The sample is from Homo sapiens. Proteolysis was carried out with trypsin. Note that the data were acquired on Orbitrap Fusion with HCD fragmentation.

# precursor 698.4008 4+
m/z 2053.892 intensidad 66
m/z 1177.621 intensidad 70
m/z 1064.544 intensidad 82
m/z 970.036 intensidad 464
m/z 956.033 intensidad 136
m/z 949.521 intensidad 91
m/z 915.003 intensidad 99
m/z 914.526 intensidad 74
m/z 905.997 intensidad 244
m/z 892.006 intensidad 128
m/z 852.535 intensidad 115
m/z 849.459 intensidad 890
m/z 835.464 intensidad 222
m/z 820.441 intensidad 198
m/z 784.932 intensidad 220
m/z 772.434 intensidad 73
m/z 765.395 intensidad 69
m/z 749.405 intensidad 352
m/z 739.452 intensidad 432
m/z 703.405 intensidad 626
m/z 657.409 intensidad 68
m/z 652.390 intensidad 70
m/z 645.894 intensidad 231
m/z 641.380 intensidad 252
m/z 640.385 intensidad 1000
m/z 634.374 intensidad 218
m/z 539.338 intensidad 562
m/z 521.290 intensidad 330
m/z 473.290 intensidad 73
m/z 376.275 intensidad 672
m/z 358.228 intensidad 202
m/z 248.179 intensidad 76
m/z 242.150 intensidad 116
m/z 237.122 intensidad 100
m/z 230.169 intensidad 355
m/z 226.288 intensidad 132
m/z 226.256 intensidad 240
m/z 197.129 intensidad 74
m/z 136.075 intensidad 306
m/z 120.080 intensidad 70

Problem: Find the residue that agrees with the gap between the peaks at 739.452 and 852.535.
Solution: The interval measures 113.083 and matches leucine or isoleucine (L/I), residue mass 113.084.

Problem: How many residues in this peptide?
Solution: Residue count: 17.

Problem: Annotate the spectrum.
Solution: 136.075: imm. Y; 230.169: intact tag; 242.150: int LQ; 358.228: b1; 376.275: y1; 473.290: int K[TMT6plex]D; 521.290: b2; 539.338: y2; 634.374: b3; 640.385: y3; 645.894: b7²⁺; 657.409: int N[Deamidated]AIK[TMT6plex]; 703.405: b8²⁺; 739.452: y4; 749.405: b4; 765.395: int K[TMT6plex]DYE; 784.932: b9²⁺; 820.441: b5; 849.459: b10²⁺; 852.535: y5; 905.997: b11²⁺; 970.036: b12²⁺

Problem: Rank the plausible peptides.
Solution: [TMT6plex]-QYIN[Deamidated]AIK[TMT6plex]DYELQLVTYK[TMT6plex]
ID confidence: 99%

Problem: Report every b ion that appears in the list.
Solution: b1, b2, b3, b4, b5, b7, b8, b9, b10, b11 and b12.

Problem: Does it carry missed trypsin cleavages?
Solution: 1 in total, after K7.

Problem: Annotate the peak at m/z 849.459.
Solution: Peak at m/z 849.459, assigned b10²⁺: the first 10 residues (QYINAIKDYE), charge 2+.

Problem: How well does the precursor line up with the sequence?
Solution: Computed m/z 698.4029, giving -3.0 ppm error.